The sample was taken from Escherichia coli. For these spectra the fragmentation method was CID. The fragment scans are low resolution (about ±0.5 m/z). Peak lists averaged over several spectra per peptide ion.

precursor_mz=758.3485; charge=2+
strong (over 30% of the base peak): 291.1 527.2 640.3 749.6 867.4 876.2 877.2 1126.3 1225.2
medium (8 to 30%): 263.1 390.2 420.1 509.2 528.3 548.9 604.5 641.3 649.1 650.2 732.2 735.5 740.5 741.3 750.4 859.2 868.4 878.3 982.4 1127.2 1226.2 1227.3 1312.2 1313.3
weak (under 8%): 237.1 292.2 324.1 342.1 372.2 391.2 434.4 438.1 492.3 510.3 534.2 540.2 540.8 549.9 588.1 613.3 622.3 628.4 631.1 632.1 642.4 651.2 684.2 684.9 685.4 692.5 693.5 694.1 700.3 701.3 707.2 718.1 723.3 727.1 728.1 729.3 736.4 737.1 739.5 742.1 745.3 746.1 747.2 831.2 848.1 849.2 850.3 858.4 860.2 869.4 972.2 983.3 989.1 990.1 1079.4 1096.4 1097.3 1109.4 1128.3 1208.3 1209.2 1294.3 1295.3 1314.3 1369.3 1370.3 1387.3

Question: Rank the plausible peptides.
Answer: C[Pyro-carbamidomethyl]FENDNIIHVSGK - 0.99

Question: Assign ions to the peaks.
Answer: 876.2 (b7+), 527.2 (y5+), 640.3 (y6+), 749.6 (precursor-H2O++), 291.1 (y3+), 877.2 (b7+ M+1), 867.4 (y8+), 1126.3 (b9+), 649.1 (b5+), 390.2 (y4+), 548.9 (y10++), 641.3 (y6+ M+1), 528.3 (y5+ M+1), 1127.2 (b9+ M+1), 868.4 (y8+ M+1), 509.2 (y5-H2O+), 982.4 (y9+), 650.2 (b5+ M+1), 263.1 (a2+), 859.2 (b7-NH3+), 420.1 (b3+), 746.1 (b6-NH3+), 983.3 (y9+ M+1), 622.3 (y6-H2O+), 1096.4 (y10+), 391.2 (y4+ M+1), 631.1 (b5-H2O+), 972.2 (b8-NH3+), 534.2 (b4+), 510.3 (y5-H2O+ M+1), 1109.4 (b9-NH3+), 860.2 (b7-NH3+ M+1), 1097.3 (y10+ M+1), 372.2 (y4-H2O+)

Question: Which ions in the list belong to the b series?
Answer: b3, b4, b5, b7 and b9.

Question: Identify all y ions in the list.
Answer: y3, y4, y5, y6, y8, y9 and y10.